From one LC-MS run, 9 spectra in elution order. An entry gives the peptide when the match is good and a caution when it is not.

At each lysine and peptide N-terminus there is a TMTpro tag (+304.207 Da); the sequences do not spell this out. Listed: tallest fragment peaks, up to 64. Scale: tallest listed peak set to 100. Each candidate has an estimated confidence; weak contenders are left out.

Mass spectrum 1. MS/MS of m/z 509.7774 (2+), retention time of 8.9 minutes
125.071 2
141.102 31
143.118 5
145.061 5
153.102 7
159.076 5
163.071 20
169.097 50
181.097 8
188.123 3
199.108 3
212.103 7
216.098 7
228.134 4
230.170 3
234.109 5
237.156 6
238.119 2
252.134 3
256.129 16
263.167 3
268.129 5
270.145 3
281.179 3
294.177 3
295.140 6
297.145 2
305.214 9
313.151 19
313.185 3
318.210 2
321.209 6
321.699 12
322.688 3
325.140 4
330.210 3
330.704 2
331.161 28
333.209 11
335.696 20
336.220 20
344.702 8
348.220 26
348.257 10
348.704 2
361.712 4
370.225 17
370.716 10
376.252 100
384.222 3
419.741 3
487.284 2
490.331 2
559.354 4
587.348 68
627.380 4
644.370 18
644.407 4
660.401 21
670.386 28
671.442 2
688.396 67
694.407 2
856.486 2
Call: APNTPASG
Confidence: 0.98
Could also be: none in contention
Explained intensity: 68%; Specificity: one end was not made by the enzyme
Annotated peaks: 376.252 b1, 587.348 b3, 688.396 b4, 169.097 internal PA, 141.102 internal PA-CO, 670.386 b4-H2O, 331.161 y4, 660.401 a4, 163.071 y2, 313.151 y4-H2O, 256.129 internal PAS, 348.257 a1, 305.214 cleaved tag, 181.097 internal TP-H2O, 216.098 y3-H2O, 212.103 internal PN, 159.076 internal AS, 234.109 y3, 145.061 y2-H2O, 559.354 a3, 252.134 internal TPA-H2O, 199.108 internal TP, 270.145 internal TPA, 238.119 internal PAS-H2O, 856.486 b6

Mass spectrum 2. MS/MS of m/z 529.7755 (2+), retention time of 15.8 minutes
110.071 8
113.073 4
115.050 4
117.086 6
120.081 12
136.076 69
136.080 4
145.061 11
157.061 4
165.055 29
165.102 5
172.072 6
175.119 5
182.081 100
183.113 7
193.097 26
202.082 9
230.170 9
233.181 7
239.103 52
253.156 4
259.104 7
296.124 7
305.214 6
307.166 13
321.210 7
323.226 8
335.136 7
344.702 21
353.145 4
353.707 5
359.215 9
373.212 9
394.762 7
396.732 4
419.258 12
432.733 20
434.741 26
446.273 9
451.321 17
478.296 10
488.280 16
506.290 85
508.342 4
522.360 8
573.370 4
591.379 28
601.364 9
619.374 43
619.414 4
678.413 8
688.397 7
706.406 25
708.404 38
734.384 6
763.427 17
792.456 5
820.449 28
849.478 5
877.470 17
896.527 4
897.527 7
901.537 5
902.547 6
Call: GGSISGGGY
Confidence: 0.99
Could also be: none in contention
Explained intensity: 62%; Specificity: one end was not made by the enzyme
Annotated peaks: 182.081 y1, 506.290 b3, 136.076 Y immonium, 239.103 y2, 619.374 b4, 820.449 b7, 591.379 a4, 706.406 b5, 877.470 b8, 763.427 b6, 488.280 b3-H2O, 419.258 b2, 145.061 internal GS, 478.296 a3, 202.082 internal SGG, 601.364 b4-H2O, 678.413 a5, 688.397 b5-H2O, 296.124 y3, 259.104 internal SGGG, 335.136 y4-H2O, 305.214 cleaved tag, 172.072 internal GGG, 792.456 a7, 849.478 a8, 353.145 y4, 115.050 internal GG

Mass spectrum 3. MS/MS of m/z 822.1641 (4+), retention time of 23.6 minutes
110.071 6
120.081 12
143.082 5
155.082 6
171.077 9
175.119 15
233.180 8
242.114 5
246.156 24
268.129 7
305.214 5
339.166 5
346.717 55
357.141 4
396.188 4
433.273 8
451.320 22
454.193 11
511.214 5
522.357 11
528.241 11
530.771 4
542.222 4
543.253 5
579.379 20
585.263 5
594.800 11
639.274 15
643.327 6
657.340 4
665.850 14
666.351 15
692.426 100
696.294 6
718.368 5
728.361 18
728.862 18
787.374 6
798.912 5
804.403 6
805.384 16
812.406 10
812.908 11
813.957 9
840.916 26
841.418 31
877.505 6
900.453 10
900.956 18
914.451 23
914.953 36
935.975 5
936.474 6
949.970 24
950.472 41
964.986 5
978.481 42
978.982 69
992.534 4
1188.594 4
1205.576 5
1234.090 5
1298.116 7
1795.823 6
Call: GAP[Oxidation]GDRGEAGPP[Oxidation]GPAGFAGPP[Oxidation]GADGQP[Oxidation]GAK
Confidence: 0.65
Could also be: none of these, 0.35
Annotated peaks: 692.426 y4, 978.982 b19^2 13C, 346.717 y4^2, 978.481 b19^2, 950.472 b18^2 13C, 914.953 b17^2 13C, 841.418 b16^2 13C, 840.916 b16^2, 949.970 b18^2, 914.451 b17^2, 451.320 y1, 579.379 y3, 728.862 b13^2 13C, 728.361 b13^2, 666.351 y11^2 13C, 665.850 y11^2, 120.081 F immonium, 812.908 b15^2 13C, 454.193 internal PP[Oxidation]GAD, 522.357 y2, 594.800 b10^2, 812.406 b15^2, 171.077 internal P[Oxidation]G, 433.273 b2, 268.129 internal GPP[Oxidation], 936.474 y18-NH3^2 13C, 155.082 internal GP, 643.327 b11^2, 877.505 y6, 511.214 internal PP[Oxidation]GADG, 543.253 internal P[Oxidation]GPAGF, 143.082 internal P[Oxidation]G-CO, 242.114 internal QP[Oxidation], 718.368 b5, 305.214 cleaved tag, 935.975 y18-NH3^2, 339.166 internal AGPP[Oxidation], 542.222 internal P[Oxidation]GADGQ, 396.188 internal P[Oxidation]GPAG, 530.771 b8^2, 657.340 y11-NH3^2, 357.141 internal AP[Oxidation]GD, 1188.594 b10, 992.534 y7

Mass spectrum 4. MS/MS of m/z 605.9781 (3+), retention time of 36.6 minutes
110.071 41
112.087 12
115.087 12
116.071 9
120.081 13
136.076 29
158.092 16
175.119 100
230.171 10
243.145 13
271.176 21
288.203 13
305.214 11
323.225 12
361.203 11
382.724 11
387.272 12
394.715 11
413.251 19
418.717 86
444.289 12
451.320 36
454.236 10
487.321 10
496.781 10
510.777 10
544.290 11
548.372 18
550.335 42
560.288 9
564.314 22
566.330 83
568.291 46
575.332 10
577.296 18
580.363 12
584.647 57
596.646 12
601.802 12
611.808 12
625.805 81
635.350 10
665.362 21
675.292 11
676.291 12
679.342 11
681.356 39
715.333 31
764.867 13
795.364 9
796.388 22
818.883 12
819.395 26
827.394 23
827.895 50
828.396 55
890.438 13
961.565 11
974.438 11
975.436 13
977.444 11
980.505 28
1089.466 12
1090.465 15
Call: RM[Oxidation]EDALDN[Deamidated]YVIR
Confidence: 0.60
Could also be: none of these, 0.40
Annotated peaks: 175.119 y1, 584.647 precursor-CH4SO^3, 550.335 y4, 715.333 b9^2, 136.076 Y immonium, 665.362 y5, 271.176 y2-NH3, 158.092 y1-NH3, 764.867 b10^2, 288.203 y2, 112.087 R-NH3 immonium, 387.272 y3, 305.214 cleaved tag

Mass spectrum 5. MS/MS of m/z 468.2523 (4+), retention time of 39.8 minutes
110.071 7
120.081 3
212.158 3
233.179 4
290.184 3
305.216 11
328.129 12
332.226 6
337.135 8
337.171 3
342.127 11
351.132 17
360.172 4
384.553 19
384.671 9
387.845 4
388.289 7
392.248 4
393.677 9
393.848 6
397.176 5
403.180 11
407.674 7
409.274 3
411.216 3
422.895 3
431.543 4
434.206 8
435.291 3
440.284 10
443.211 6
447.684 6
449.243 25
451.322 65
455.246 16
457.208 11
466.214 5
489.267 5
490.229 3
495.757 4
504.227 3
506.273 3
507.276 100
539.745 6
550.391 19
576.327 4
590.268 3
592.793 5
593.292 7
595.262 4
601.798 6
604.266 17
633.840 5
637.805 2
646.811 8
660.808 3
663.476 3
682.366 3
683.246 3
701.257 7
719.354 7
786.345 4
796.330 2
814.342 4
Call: no reliable match

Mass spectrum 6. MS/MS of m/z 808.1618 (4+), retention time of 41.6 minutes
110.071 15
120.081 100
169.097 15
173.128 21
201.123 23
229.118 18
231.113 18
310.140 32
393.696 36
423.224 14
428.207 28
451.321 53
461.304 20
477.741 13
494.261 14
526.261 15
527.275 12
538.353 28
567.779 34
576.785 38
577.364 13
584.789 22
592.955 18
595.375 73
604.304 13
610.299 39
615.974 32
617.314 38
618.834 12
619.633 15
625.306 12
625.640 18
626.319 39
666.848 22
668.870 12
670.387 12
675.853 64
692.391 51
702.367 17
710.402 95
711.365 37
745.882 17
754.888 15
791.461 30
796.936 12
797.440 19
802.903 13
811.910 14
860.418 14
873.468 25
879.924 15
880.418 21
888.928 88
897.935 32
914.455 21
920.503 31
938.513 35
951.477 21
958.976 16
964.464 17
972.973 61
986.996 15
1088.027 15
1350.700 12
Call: LHDEDHTVVASNN[Ammonia-loss]GPAFTVEVDGSK
Confidence: 0.70
Could also be: LHDEDHTVVASN[Ammonia-loss]NGPAFTVEVDGSK, 0.05; none of these, 0.25
Annotated peaks for the leading candidate: 120.081 F immonium, 710.402 y4, 888.928 b14^2, 595.375 y3, 675.853 b9^2, 972.973 b16^2, 451.321 y1, 692.391 y4-H2O, 626.319 b8^2, 617.314 b8-H2O^2, 576.785 b7^2, 938.513 y6, 567.779 b7-H2O^2, 920.503 y6-H2O, 791.461 y5-H2O, 538.353 y2, 201.123 internal TV, 666.848 b9-H2O^2, 914.455 b5, 173.128 internal TV-CO, 880.418 b14-NH3^2, 592.955 b14^3, 625.640 b15^3 13C, 229.118 internal VE, 964.464 b16-NH3^2, 702.367 b10-H2O^2, 745.882 b11-H2O^2, 879.924 b14-H2O^2, 754.888 b11^2, 1088.027 b18-H2O^2, 110.071 H immonium, 169.097 internal PA, 526.261 b6^2, 860.418 b13^2, 811.910 b12^2, 802.903 b12-H2O^2, 577.364 y3-H2O, 670.387 b3, 1350.700 b9, 625.306 b15^3

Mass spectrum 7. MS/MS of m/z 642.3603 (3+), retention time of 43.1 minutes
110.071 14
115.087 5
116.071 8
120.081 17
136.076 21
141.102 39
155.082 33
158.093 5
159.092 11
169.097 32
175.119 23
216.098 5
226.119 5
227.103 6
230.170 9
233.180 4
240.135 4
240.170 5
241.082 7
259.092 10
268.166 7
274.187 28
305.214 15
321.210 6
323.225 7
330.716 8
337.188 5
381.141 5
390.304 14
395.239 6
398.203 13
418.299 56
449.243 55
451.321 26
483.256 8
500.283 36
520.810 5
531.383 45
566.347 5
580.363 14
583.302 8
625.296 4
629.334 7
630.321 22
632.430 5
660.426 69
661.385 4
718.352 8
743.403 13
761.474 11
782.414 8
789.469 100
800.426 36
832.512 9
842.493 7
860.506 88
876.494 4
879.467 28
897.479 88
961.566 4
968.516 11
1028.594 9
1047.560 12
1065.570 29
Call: not identified

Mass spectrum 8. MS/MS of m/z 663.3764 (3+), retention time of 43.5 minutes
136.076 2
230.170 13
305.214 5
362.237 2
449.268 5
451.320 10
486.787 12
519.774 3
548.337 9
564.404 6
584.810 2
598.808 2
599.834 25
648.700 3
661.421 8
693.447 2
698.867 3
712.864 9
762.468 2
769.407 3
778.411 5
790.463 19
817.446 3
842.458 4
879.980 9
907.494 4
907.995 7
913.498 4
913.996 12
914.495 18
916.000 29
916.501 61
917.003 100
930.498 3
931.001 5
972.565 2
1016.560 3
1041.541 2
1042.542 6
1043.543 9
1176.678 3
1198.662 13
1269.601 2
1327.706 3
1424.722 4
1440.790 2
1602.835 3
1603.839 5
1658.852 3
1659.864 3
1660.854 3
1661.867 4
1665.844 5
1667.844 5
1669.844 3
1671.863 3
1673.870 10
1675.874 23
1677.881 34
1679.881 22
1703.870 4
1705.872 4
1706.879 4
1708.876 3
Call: no confident match

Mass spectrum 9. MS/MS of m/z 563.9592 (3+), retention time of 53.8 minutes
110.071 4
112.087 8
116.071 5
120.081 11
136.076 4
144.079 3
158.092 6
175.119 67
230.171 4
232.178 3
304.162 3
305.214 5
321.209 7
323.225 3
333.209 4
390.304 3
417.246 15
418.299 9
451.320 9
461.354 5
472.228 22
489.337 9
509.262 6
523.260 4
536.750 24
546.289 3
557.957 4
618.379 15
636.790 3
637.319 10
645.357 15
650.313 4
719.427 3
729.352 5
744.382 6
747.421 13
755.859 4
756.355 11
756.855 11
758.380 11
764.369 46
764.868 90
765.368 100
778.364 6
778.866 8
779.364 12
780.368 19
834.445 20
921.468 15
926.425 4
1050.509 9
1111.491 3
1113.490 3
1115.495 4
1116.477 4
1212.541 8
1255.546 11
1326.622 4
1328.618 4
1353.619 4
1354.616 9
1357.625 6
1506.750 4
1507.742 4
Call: IAEEFEVELER and a sodium ion in place of a proton (+21.982 Da), position not fixed by the fragments
Confidence: 0.90
Could also be: none in contention
Annotated peaks: 175.119 y1, 536.750 y8^2, 472.228 y7^2, 417.246 y3, 618.379 b3, 645.357 y5, 747.421 b4, 1255.546 y10-NH3, 120.081 F immonium, 418.299 b1, 489.337 b2, 112.087 R-NH3 immonium, 158.092 y1-NH3, 778.364 y6-H2O, 305.214 cleaved tag, 557.957 precursor-H2O^3, 926.425 y7-NH3, 304.162 y2, 390.304 a1, 546.289 y4, 636.790 y10^2, 719.427 a4

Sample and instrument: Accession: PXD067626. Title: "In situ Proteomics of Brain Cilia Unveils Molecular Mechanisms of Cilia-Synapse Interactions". Biological source: Mus musculus. The sample: extract: streptavidin-enriched biotinylated proteins; fraction: fraction 3. Digestion protease: trypsin. Acquired with HCD fragmentation.